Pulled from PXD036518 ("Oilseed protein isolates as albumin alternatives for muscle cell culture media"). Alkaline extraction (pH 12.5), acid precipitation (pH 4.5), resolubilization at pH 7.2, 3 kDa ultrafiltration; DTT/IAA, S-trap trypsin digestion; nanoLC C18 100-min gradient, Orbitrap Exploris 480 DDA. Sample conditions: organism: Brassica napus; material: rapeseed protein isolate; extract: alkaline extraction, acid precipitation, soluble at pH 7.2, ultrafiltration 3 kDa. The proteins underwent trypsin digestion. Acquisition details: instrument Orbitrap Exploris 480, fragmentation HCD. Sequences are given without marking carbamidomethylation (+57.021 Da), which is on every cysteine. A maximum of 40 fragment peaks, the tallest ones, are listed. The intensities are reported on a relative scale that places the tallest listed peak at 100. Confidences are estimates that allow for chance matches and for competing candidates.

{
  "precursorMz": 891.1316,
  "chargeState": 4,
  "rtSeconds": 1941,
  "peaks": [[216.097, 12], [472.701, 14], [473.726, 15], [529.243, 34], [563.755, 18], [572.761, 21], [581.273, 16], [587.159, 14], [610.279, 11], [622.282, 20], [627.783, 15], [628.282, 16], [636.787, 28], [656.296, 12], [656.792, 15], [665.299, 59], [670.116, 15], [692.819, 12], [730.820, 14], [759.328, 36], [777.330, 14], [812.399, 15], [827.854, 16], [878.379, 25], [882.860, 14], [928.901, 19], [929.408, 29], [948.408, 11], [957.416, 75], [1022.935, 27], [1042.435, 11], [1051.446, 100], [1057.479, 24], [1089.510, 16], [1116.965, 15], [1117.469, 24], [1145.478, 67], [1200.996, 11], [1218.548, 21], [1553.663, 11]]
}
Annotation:
* 216.097 = QS internal
* 529.243 = b10 2+
* 563.755 = b11-H2O 2+
* 572.761 = b11 2+
* 627.783 = b12-H2O 2+
* 628.282 = b12-H2O 2+ isotope
* 636.787 = b12 2+
* 656.296 = b13-H2O 2+
* 656.792 = b13-NH3 2+
* 665.299 = b13 2+
* 730.820 = b14 2+
* 759.328 = b15 2+
* 777.330 = y14 2+
* 812.399 = y7
* 827.854 = y15 2+
* 878.379 = y16 2+
* 928.901 = y17 2+
* 929.408 = y17 2+ isotope
* 948.408 = y18-H2O 2+
* 957.416 = y18 2+
* 1022.935 = y19 2+
* 1042.435 = y20-H2O 2+
* 1051.446 = y20 2+
* 1057.479 = b10
* 1089.510 = y10
* 1116.965 = y21 2+
* 1117.469 = y21 2+ isotope
* 1145.478 = y22 2+
* 1200.996 = y23-NH3 2+
* 1218.548 = y11
* 1553.663 = y14
Matches:
#1 LPGHHDQSGQSQGMGMGTTTGYDEGGYGGERHEK (prob. 0.90)
Modifications: none; Molecular formula: C145H217N47O55S2; Precursor error: -2.7 ppm; Share of listed intensity explained: 86%; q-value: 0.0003; From protein: (rape) hypothetical protein (DARMORV10_C09P11940.1, A0A816IQU4); Taxon: Brassica napus; Order not fixed by the main ion series: L1-Q10, G21-D23, G25-Y27, G28-K34